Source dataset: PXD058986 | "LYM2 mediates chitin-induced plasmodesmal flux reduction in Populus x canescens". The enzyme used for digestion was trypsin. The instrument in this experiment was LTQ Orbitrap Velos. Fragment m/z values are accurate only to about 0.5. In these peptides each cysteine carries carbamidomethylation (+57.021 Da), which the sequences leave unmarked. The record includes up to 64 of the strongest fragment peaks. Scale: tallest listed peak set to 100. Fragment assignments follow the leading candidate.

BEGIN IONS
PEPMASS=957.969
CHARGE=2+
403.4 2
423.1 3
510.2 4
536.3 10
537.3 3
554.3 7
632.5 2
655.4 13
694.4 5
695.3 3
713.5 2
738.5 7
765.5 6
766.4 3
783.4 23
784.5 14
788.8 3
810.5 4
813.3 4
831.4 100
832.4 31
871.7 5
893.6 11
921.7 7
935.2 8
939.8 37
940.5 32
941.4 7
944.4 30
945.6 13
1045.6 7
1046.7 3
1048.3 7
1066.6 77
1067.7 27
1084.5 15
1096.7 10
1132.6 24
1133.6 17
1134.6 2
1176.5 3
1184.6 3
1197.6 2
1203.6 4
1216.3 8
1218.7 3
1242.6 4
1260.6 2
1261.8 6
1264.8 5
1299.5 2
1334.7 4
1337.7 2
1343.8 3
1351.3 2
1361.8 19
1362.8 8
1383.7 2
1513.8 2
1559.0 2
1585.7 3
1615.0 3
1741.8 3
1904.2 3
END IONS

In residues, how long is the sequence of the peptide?
Length: 18 residues.

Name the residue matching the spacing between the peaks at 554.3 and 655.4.
They sit 101.1 apart, and that matches threonine (T) (residue mass 101.0).

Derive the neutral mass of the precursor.
In daltons, 1913.923, from (m/z − 1.00728) × 2.

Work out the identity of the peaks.
mz,ion
403.4,y3 +VER
831.4,y7
944.4,y8 +L
1045.6,y9 +T
1132.6,y10 +S
1203.6,y11 +A
1260.6,y12 +G
1361.8,y13 +T
554.3,b5
655.4,b6 +T
783.4,b8 +GA
1084.5,b11 +STL
1383.7,b14 +PSD
1242.6,y12-H2O
1343.8,y13-H2O
893.6,y17-H2O²⁺
423.1,b4-H2O
536.3,b5-H2O
694.4,b7-H2O
765.5,b8-H2O
1066.6,b11-H2O
784.5,b8 M+1
832.4,y7 M+1
945.6,y8 M+1
1046.7,y9 M+1
1067.7,b11-H2O M+1
1133.6,y10 M+1
1362.8,y13 M+1

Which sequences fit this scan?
{"[Gln->pyro-Glu]-QDITITGASTLPSDEVER": "very strong"}

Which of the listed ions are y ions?
y3, y7, y8, y9, y10, y11, y12 and y13.